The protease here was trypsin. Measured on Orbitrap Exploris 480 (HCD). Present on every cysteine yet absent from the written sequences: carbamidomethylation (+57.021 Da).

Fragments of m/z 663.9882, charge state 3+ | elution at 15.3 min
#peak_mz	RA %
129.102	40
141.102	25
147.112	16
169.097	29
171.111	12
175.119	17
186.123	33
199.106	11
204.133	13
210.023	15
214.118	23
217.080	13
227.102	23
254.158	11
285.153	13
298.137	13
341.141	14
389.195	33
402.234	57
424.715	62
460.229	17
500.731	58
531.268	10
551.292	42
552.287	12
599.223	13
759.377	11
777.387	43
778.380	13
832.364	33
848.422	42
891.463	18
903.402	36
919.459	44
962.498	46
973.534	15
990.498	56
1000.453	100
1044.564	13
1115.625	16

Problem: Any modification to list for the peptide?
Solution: No, there is none to report.

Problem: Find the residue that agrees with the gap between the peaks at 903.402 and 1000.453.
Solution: The two peaks differ by 97.051; this matches proline (P), residue mass 97.053.

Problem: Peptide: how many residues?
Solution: Length: 20 residues.

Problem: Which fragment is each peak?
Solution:
147.112	y1 +K
204.133	y2 +G
402.234	y4 +PT
832.364	y8
903.402	y9 +A
1000.453	y10 +P
500.731	y10 2+
254.158	b2 +RP
551.292	b5 +APE
777.387	b7 +PE
389.195	b7 2+
848.422	b8 +A
424.715	b8 2+
919.459	b9 +A
460.229	b9 2+
990.498	b10 +A
129.102	y1-H2O
186.123	y2-H2O
759.377	b7-H2O
891.463	a9
962.498	a10
141.102	int(PA-CO)
169.097	int(PA)
171.111	int(PT-CO)
199.106	int(PT)
214.118	int(AAA)
227.102	int(PE)
298.137	int(APE)
341.141	int(PAGD)

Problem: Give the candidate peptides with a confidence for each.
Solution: RPAPEPEAAAPAGDEEPTGK, high, 99%

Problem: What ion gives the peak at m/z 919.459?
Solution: m/z 919.459 represents b9, namely the first 9 residues (RPAPEPEAA), charge 1+.

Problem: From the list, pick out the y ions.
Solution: y1, y2, y4, y8, y9 and y10.

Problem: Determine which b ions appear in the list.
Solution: b2, b5, b7, b8, b9 and b10.

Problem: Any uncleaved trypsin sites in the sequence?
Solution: None were missed.